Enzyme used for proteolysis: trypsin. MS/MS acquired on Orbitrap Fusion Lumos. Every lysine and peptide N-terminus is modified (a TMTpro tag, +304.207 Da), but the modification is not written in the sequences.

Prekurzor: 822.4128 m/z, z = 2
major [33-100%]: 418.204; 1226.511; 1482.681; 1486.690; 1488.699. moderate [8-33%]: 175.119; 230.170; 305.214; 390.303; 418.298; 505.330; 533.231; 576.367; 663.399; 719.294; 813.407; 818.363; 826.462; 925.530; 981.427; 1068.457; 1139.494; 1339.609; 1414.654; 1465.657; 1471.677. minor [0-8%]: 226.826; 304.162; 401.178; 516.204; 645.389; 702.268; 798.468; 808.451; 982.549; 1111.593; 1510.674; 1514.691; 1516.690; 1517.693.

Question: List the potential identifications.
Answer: LSASYVGEDNER (very high)

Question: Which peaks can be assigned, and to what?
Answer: 175.119 is y1; 304.162 is y2; 305.214 is cleaved tag; 390.303 is a1; 401.178 is y3-NH3; 418.204 is y3; 418.298 is b1; 505.330 is b2; 516.204 is y4-NH3; 533.231 is y4; 576.367 is b3; 645.389 is b4-H2O; 663.399 is b4; 702.268 is y6-NH3; 719.294 is y6; 798.468 is a5; 808.451 is b5-H2O; 813.407 is parent-H2O^2+; 818.363 is y7; 826.462 is b5; 925.530 is b6; 981.427 is y8; 982.549 is b7; 1068.457 is y9; 1111.593 is b8; 1139.494 is y10

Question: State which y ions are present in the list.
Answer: y1, y2, y3, y4, y6, y7, y8, y9 and y10.